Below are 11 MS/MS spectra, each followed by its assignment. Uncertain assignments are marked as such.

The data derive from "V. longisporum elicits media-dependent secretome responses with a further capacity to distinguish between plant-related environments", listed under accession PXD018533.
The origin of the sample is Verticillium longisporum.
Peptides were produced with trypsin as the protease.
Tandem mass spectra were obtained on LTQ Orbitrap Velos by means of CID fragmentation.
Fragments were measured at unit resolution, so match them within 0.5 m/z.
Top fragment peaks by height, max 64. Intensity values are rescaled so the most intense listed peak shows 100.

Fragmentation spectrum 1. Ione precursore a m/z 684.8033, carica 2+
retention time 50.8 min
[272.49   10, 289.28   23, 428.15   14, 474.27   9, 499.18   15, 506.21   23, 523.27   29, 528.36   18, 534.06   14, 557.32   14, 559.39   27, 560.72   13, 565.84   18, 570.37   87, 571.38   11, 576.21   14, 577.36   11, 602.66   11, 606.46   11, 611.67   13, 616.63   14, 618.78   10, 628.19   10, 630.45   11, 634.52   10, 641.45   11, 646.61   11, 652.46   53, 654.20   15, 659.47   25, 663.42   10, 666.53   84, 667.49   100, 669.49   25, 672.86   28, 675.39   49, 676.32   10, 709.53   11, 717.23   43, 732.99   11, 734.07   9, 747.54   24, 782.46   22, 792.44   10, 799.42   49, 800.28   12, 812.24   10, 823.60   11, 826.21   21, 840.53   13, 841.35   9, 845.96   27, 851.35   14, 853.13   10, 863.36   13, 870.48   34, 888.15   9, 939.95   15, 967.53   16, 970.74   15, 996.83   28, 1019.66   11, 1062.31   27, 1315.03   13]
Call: C[+39.9949]GIGGAAFESFNR
Chance of being right: 70%
Alternatives: none of these 30%
Identified fragments:
289.28 y_2
428.15 b_5
499.18 b_6
506.21 y_4-NH3
523.27 y_4
528.36 y_10²⁺
570.37 b_7
571.38 b_7 13C
652.46 y_5
675.39 precursor-H2O²⁺
717.23 b_8
799.42 y_6
800.28 y_6 13C
870.48 y_7

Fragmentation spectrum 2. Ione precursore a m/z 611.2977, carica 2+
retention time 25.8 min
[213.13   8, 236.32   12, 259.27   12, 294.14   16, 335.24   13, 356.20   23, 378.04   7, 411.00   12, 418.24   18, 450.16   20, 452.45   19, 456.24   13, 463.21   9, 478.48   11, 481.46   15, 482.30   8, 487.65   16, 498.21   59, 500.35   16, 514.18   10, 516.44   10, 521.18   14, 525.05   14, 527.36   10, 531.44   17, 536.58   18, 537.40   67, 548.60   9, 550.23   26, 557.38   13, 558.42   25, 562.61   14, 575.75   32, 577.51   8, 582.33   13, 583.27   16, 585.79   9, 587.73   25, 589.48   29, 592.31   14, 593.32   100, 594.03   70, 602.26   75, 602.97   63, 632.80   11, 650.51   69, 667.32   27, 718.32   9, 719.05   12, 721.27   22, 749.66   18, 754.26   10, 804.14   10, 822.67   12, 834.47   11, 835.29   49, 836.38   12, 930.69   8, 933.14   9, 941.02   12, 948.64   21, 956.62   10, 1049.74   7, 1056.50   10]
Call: TATINALSN[+0.9840]C[+57.0215]R
Chance of being right: 99%
Alternatives: none in contention
Molecular formula: C48H84N16O19S
Error: -0.9 ppm
Identified fragments:
335.24 y_2
418.24 y_7²⁺
450.16 y_3
537.40 y_4
602.26 precursor-H2O²⁺
650.51 y_5
721.27 y_6
835.29 y_7
836.38 y_7 13C
948.64 y_8
1049.74 y_9

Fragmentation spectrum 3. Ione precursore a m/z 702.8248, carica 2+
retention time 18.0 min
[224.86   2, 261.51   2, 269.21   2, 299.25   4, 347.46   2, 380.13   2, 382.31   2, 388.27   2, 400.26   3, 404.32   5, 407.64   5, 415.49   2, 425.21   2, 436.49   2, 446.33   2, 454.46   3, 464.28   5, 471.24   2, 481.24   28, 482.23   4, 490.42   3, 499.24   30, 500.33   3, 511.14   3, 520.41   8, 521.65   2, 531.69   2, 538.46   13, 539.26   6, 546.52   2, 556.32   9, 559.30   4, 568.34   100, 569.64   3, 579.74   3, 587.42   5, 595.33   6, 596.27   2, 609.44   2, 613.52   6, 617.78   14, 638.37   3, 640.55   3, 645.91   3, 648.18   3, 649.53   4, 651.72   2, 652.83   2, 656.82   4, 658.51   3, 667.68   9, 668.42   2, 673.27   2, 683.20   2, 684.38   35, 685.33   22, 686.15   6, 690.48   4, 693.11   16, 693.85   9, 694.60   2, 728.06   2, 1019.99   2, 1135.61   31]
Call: VAVPEGSAC[+71.0371]GSDNK
Chance of being right: 40%
Alternatives: none of these 60%
Identified fragments:
446.33 y_4-NH3
520.41 y_5
568.34 y_11²⁺
617.78 y_12²⁺
640.55 b_7
693.85 precursor-H2O²⁺
1135.61 y_11

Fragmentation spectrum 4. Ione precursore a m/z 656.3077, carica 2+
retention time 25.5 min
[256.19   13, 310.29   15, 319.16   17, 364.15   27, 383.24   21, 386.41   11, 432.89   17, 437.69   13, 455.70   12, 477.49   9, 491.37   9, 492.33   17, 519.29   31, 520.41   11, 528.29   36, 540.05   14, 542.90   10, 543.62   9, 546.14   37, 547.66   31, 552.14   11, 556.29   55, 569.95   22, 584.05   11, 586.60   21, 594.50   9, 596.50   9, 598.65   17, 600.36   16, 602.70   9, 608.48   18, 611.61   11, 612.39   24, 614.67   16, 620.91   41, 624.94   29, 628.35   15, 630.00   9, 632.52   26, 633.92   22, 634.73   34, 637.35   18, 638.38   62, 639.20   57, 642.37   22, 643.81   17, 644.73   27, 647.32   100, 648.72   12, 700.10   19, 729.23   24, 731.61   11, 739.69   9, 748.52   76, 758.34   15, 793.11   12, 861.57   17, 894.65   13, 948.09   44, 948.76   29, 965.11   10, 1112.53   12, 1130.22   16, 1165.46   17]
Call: AEYSLNDN[+0.9840]GTVK
Chance of being right: 95%
Alternatives: none in contention
Molecular formula: C55H86N14O23
Error: +1.4 ppm
Identified fragments:
364.15 b_3
519.29 y_5
520.41 y_5 13C
546.14 b_5-H2O
556.29 y_10²⁺
620.91 y_11²⁺
647.32 precursor-H2O²⁺
748.52 y_7
861.57 y_8
1165.46 b_11

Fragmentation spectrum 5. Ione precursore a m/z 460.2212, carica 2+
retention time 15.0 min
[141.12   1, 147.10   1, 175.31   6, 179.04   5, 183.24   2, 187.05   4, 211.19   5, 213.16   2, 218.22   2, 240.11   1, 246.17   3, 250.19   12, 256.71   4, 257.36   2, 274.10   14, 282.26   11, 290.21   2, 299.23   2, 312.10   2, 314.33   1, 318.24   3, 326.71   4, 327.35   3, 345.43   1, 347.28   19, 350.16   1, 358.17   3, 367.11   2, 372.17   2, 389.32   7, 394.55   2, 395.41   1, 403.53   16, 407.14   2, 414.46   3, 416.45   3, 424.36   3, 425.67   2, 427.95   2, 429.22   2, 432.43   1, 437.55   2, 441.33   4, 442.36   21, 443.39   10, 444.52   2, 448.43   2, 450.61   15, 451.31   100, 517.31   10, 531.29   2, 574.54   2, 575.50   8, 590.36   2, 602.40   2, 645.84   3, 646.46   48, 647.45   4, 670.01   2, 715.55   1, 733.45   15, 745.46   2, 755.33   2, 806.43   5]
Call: ADSADIQ[+0.9840]AK
Chance of being right: 95%
Alternatives: none in contention
Molecular formula: C37H62N10O17
Error: -1.7 ppm
Identified fragments:
187.05 b_2
218.22 y_2
246.17 a_3
274.10 b_3
347.28 y_3
442.36 b_5-H2O or y_4-H2O
451.31 precursor-H2O²⁺
575.50 y_5
646.46 y_6
647.45 y_6 13C
733.45 y_7
745.46 a_8

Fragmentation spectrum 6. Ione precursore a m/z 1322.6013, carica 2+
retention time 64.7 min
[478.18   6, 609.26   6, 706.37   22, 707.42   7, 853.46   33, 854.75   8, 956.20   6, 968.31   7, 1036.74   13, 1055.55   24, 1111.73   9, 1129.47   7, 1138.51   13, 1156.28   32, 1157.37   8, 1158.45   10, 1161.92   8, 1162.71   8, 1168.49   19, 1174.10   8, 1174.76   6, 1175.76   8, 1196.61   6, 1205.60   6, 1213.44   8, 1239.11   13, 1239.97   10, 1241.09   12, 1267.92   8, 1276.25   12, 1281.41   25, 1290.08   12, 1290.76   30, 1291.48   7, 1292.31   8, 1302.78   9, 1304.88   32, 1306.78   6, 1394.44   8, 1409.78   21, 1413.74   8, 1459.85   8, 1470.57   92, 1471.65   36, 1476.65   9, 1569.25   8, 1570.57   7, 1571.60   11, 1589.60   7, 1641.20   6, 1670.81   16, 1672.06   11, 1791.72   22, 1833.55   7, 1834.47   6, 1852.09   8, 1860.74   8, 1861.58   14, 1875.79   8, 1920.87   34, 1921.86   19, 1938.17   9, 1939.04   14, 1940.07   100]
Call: M[+15.9949]SSWTN[+0.9840]SYTVGSSALSDFPMAIFK
Chance of being right: 85%
Alternatives: none of these 15%
Molecular formula: C118H174N26O39S2
Error: +0.3 ppm
Identified fragments:
478.18 y_4
706.37 y_6
853.46 y_7
956.20 b_8-H2O
1055.55 y_9
1161.92 y_21²⁺
1168.49 y_10
1196.61 y_22-H2O²⁺
1205.60 y_22²⁺
1213.44 b_11-H2O
1413.74 y_13
1470.57 y_14
1471.65 y_14 13C
1476.65 b_14
1571.60 b_15-H2O
1589.60 b_15
1670.81 y_16
1791.72 b_17
1920.87 y_18
1921.86 y_18 13C

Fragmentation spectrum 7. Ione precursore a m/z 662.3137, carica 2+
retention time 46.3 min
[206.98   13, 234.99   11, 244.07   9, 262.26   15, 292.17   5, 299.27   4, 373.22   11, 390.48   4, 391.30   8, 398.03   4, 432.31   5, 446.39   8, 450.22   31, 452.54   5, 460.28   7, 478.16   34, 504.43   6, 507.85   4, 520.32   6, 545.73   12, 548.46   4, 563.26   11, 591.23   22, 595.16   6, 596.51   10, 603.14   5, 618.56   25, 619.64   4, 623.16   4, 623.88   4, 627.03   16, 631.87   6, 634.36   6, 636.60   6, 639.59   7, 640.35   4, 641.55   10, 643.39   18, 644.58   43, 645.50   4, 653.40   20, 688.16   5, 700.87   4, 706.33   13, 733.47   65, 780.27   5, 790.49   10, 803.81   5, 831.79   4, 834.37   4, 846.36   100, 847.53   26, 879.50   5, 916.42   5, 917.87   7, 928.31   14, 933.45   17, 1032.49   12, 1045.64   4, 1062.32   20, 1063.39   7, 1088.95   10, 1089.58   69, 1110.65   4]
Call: AYGWLN[+0.9840]NIEDK
Chance of being right: 98%
Alternatives: none in contention
Molecular formula: C60H86N14O20
Error: -1.1 ppm
Identified fragments:
206.98 a_2
234.99 b_2
244.07 y_2-H2O
262.26 y_2
292.17 b_3
373.22 y_3-H2O
391.30 y_3
450.22 a_4
460.28 b_4-H2O
478.16 b_4
504.43 y_4
545.73 y_9²⁺
563.26 a_5
591.23 b_5
627.03 y_10²⁺
653.40 precursor-H2O²⁺
688.16 b_6-H2O
706.33 b_6
733.47 y_6
846.36 y_7
847.53 y_7 13C
916.42 b_8-NH3
933.45 b_8
1032.49 y_8
1062.32 b_9
1063.39 b_9 13C
1089.58 y_9

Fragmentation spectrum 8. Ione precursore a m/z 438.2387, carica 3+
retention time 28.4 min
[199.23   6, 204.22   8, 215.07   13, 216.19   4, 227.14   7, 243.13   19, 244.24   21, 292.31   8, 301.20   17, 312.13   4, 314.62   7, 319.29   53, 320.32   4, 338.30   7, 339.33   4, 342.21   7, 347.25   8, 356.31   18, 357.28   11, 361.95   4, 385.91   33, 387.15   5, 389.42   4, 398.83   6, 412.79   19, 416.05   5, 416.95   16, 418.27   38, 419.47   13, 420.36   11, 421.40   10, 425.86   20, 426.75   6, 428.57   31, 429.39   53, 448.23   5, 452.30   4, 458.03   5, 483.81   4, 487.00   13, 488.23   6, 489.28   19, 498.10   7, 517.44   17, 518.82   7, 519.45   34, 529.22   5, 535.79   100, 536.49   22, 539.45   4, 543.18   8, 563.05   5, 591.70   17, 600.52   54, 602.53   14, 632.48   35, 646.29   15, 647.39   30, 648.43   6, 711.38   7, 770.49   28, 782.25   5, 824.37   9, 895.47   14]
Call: IQ[+0.9840]YHPALAVGSR
Chance of being right: 98%
Alternatives: none in contention
Molecular formula: C59H93N17O17
Error: +0.6 ppm
Identified fragments:
215.07 a_2
243.13 b_2
244.24 y_2-H2O
301.20 y_3-H2O
319.29 y_3
347.25 b_6-H2O²⁺
356.31 b_6²⁺
385.91 y_8²⁺
412.79 b_7²⁺
418.27 y_4
419.47 y_4 13C
448.23 b_8²⁺
489.28 y_5
517.44 b_10-H2O²⁺
535.79 y_10²⁺
543.18 b_4
600.52 y_11²⁺
602.53 y_6
711.38 b_6
770.49 y_8
824.37 b_7
895.47 b_8

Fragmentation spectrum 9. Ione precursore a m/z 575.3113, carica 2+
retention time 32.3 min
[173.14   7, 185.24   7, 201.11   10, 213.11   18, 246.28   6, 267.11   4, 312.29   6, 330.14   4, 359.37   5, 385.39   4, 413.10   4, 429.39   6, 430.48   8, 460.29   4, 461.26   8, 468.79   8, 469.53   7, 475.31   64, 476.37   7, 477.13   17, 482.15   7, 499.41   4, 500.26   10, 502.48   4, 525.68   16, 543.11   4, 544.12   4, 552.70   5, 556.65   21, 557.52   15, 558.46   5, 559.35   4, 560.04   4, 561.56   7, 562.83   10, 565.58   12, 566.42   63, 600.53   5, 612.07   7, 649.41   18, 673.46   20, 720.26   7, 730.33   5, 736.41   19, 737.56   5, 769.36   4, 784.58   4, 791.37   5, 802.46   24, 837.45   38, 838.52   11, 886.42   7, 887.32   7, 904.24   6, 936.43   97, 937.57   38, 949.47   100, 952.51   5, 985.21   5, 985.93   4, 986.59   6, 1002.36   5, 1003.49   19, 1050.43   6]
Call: VTFEN[+0.9840]QALVK
Chance of being right: 60%
Alternatives: VTFENQ[+0.9840]ALVK 40%
The site of the modification is ambiguous.
Identified fragments, assuming the first:
173.14 a_2
201.11 b_2
246.28 y_2
330.14 b_3-H2O
359.37 y_3
475.31 y_8²⁺
477.13 b_4
525.68 y_9²⁺
566.42 precursor-H2O²⁺
673.46 y_6
720.26 b_6
791.37 b_7
802.46 y_7
886.42 b_8-H2O
887.32 b_8-NH3
949.47 y_8
1003.49 b_9

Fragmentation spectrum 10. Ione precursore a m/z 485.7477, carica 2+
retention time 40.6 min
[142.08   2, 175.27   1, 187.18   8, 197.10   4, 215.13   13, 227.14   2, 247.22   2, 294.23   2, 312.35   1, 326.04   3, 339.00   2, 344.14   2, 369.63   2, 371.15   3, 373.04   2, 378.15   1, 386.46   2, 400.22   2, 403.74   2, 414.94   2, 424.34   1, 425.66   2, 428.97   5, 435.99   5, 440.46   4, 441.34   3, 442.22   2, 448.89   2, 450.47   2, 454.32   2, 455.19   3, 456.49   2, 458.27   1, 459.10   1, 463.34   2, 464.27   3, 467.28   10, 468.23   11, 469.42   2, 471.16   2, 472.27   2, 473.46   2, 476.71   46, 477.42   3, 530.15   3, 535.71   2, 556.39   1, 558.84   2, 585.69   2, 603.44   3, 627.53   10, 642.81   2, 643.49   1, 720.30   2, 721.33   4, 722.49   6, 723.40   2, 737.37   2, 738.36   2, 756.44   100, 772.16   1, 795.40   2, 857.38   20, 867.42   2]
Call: ITQ[+0.9840]ADFFK
Chance of being right: 99%
Alternatives: none in contention
Molecular formula: C46H67N9O14
Error: +0.1 ppm
Source protein: LysM domain-containing protein (BN1723_017057, A0A0G4KGJ1)
Protein's organism: Verticillium longisporum
Identified fragments:
187.18 a_2
197.10 b_2-H2O
215.13 b_2
326.04 b_3-H2O
476.71 precursor-H2O²⁺
530.15 b_5
627.53 y_5
756.44 y_6
857.38 y_7

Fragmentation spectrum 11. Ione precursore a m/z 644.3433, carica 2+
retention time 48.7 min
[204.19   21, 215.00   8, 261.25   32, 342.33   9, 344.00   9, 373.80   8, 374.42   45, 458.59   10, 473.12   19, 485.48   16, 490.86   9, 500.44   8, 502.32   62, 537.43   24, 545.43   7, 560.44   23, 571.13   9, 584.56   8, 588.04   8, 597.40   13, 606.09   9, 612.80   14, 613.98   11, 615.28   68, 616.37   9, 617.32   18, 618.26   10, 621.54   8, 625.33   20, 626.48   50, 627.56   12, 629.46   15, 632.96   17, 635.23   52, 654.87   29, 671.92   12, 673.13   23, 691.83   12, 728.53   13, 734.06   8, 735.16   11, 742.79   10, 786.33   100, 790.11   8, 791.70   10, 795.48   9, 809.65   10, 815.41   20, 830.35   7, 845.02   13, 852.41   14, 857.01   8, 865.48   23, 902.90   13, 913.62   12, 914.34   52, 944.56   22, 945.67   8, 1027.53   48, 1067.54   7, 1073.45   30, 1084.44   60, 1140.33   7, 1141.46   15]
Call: N[+0.9840]VEESLLQLGGK
Chance of being right: 99%
Alternatives: none in contention
Molecular formula: C55H94N14O21
Error: +0.2 ppm
Identified fragments:
204.19 y_2
215.00 b_2
261.25 y_3
344.00 b_3
374.42 y_4
473.12 b_4
502.32 y_5
537.43 y_10²⁺
615.28 y_6
616.37 y_6 13C
635.23 precursor-H2O²⁺
673.13 b_6
728.53 y_7
786.33 b_7
815.41 y_8
914.34 b_8
944.56 y_9
945.67 y_9 13C
1027.53 b_9
1067.54 b_10-NH3
1073.45 y_10
1084.44 b_10
1141.46 b_11